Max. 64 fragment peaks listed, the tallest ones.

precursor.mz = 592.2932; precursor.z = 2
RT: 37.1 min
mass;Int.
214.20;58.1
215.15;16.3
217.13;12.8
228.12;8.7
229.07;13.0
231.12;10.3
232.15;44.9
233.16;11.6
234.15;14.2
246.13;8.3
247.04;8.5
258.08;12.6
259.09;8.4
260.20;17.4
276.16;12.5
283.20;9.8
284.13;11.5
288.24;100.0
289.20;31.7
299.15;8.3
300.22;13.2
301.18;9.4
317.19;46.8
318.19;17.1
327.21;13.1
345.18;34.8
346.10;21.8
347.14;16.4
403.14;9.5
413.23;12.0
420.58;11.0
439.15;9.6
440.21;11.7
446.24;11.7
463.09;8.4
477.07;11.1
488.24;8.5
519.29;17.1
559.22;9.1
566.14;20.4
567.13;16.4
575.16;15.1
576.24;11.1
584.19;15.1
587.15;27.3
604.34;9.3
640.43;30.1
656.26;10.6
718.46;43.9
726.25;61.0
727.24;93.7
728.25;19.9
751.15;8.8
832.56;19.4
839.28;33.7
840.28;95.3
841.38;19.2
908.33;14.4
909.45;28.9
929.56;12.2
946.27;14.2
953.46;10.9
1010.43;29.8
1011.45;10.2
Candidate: SSGLIC(cam)YDIR
Certainty: 99%
Modifications: carbamidomethylation on C6; Molecular formula: C50H82N14O17S; Share of listed intensity explained: 31%; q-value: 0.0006; Taxon: Bacillus subtilis; Neutral mass: 1182.572 Da
Assignments: y2 288.24; y5 726.25; b3-H2O 214.20; a4 317.19; b3 232.15; b4 345.18; y6 839.28; y4 566.14; b4-H2O 327.21; b5-H2O 440.21; y3 403.14

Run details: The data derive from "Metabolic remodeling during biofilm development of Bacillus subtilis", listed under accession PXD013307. Sample organism: Bacillus subtilis subsp. subtilis NCIB 3610 = ATCC 6051 = DSM 10. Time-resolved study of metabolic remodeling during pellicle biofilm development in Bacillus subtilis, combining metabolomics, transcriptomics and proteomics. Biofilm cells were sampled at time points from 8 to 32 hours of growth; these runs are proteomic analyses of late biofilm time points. Recorded for this sample: strain: NCIB 3610; material: pellicle biofilm cells; time: 32 h. Digestion: trypsin. Peptides were fragmented with HCD. MS2 resolution: low (0.5 m/z tolerance).